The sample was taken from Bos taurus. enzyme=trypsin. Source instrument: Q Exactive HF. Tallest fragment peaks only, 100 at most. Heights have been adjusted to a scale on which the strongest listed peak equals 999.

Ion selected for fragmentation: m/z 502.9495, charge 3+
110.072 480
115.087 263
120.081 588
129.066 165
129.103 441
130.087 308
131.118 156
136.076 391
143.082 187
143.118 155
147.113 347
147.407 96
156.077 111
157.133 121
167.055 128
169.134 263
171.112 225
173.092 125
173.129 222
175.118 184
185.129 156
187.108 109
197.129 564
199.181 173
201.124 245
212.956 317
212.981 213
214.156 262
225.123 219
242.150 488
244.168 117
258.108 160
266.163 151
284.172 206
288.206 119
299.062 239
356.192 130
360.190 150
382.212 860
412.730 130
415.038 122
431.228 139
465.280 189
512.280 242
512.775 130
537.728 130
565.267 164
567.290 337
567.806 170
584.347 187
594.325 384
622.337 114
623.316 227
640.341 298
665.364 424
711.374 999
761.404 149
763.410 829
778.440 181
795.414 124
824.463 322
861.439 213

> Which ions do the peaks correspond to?
- y(6)+, 711.374
- b(2)+, 242.150
- imm H, 110.072
- y(1)-H2O+, 129.103
- b(6)-H2O+, 665.364
- b(5)-H2O+, 594.325
- y(1)+, 147.113
- y(7)+, 824.463
- y(1)-NH3+, 130.087
- y(5)+, 640.341
- a(2)+, 214.156
- y(4)+, 512.280
- y(5)-NH3+, 623.316
- b(2)-NH3+, 225.123
- y(2)+, 284.172
- b(4)-H2O+, 465.280
- b(7)-H2O+, 778.440
- y(2)-H2O+, 266.163
- y(6)++, 356.192
- y(9)++, 512.775
- y(7)++, 412.730
- y(5)-H2O+, 622.337

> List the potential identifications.
QLLQEALAQDLHK
Assignment confidence: very strong, 99%
Also possible: -

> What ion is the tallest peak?
Peak m/z 711.374 -> y(6)+: the last 6 residues (AQDLHK), charge 1+.

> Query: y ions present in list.
y1, y2, y4, y5, y6, y7 and y9.